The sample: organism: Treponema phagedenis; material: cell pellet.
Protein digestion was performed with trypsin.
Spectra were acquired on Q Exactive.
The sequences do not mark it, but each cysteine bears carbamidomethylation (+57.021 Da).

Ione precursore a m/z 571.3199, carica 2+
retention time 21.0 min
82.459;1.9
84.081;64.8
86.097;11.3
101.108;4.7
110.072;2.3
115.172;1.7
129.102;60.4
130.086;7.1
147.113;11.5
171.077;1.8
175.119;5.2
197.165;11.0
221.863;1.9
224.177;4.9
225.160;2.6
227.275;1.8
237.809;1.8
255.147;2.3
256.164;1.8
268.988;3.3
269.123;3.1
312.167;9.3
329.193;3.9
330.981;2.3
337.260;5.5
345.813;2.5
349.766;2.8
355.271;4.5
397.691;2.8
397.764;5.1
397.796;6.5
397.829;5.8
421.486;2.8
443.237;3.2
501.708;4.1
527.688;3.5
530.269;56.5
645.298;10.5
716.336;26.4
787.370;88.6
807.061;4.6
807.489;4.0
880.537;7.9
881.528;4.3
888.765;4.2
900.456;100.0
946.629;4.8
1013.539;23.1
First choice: KLIAADSNPGR [0.99]
Mods: none; Theoretical neutral mass: 1140.6251 Da; Mass error: +0.1 ppm; Matched intensity: 71%; Protein: Kinase, PfkB family (FUT82_06480, A0A0B7GQD2); Position in protein: 82-92
Ion assignments:
82.459;1.9 <n/a>
84.081;64.8 <K-NH3 immonium>
86.097;11.3 <L/I immonium>
101.108;4.7 <a1+>
110.072;2.3 <n/a>
115.172;1.7 <n/a>
129.102;60.4 <n/a>
130.086;7.1 <n/a>
147.113;11.5 <n/a>
171.077;1.8 <n/a>
175.119;5.2 <y1+>
197.165;11.0 <n/a>
221.863;1.9 <n/a>
224.177;4.9 <b2-H2O+>
225.160;2.6 <b2-NH3+>
227.275;1.8 <n/a>
237.809;1.8 <n/a>
255.147;2.3 <n/a>
256.164;1.8 <n/a>
268.988;3.3 <n/a>
269.123;3.1 <internal-NPG>
312.167;9.3 <y3-NH3+>
329.193;3.9 <y3+>
330.981;2.3 <n/a>
337.260;5.5 <b3-H2O+>
345.813;2.5 <n/a>
349.766;2.8 <n/a>
355.271;4.5 <b3+>
397.691;2.8 <n/a>
397.764;5.1 <n/a>
397.796;6.5 <n/a>
397.829;5.8 <n/a>
421.486;2.8 <n/a>
443.237;3.2 <y4+>
501.708;4.1 <n/a>
527.688;3.5 <n/a>
530.269;56.5 <y5+>
645.298;10.5 <y6+>
716.336;26.4 <y7+>
787.370;88.6 <y8+>
807.061;4.6 <n/a>
807.489;4.0 <n/a>
880.537;7.9 <n/a>
881.528;4.3 <n/a>
888.765;4.2 <n/a>
900.456;100.0 <y9+>
946.629;4.8 <n/a>
1013.539;23.1 <y10+>